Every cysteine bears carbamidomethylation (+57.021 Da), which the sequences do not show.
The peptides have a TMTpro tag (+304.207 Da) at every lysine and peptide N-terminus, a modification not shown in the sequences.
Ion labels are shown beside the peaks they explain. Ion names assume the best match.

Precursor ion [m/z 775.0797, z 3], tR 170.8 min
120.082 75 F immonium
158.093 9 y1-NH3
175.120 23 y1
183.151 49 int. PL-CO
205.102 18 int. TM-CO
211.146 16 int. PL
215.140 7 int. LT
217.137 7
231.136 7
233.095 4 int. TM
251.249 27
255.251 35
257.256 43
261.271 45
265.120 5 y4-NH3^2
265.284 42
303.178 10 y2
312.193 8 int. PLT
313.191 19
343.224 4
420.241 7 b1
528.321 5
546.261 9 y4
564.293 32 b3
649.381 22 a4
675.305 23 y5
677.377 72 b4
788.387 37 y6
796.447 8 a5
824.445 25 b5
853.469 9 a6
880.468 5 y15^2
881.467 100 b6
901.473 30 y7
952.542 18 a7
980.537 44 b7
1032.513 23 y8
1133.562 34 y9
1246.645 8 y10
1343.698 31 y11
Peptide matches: {"DSGLFGVPLTMLLEQDQR": "99%"}
Modified residues: only the fixed ones
Bond coverage: 15 of 17
Observed mass: 2322.217 Da

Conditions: Species: Cricetulus griseus. Recorded for this sample: run type: fraction series; strain: CHO-K1 GS; material: cells; extract: tryptic peptides, high pH reversed-phase fraction; fraction: fraction 3. The protein sample was treated with trypsin for digestion. The data come from timsTOF Pro.